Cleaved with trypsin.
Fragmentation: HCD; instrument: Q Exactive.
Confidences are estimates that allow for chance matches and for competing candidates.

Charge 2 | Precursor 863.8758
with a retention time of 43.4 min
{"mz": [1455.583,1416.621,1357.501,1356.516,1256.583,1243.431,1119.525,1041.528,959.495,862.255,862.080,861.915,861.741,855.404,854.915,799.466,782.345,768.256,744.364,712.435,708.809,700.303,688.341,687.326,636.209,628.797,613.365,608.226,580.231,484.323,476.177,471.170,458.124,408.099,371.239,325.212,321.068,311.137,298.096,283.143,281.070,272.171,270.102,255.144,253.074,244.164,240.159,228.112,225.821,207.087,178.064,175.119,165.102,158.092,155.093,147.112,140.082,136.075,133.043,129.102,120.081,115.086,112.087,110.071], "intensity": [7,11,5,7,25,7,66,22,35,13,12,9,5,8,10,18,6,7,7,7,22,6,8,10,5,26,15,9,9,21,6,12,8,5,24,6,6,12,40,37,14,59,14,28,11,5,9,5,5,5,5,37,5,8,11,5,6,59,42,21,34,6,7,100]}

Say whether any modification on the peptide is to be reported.
Yes, specifically carbamidomethylation on C3, carbamidomethylation on C5 and carbamidomethylation on C6.

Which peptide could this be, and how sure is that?
YFC[+57.0215]HC[+57.0215]C[+57.0215]SVEIVPR, probability 99%

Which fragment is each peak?
110.071 imm H; 1119.525 y(9)+; 136.075 imm Y; 272.171 y(2)+; 133.043 imm C(cam); 298.096 internal-C[+57.0215]H; 175.119 y(1)+; 283.143 a(2)+; 959.495 y(8)+; 120.081 imm F; 255.144 y(2)-NH3+; 628.797 y(10)++; 1256.583 y(10)+; 371.239 y(3)+; 708.809 y(11)++; 484.323 y(4)+; 799.466 y(7)+; 613.365 y(5)+; 270.102 internal-C[+57.0215]H-CO; 311.137 b(2)+; 471.170 b(3)+; 1416.621 y(11)+; 608.226 b(4)+; 580.231 a(4)+; 158.092 y(1)-NH3+; 458.124 internal-C[+57.0215]HC[+57.0215]; 1243.431 b(9)+; 768.256 b(5)+; 1455.583 b(11)+; 712.435 y(6)+; 1356.516 b(10)+; 112.087 imm R-NH3; 321.068 internal-C[+57.0215]C[+57.0215]; 476.177 internal-C[+57.0215]SVE; 782.345 y(12)++; 700.303 y(11)-NH3++; 408.099 internal-C[+57.0215]C[+57.0215]S

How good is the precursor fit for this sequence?
Expected m/z 863.8786; deviation -3.2 ppm.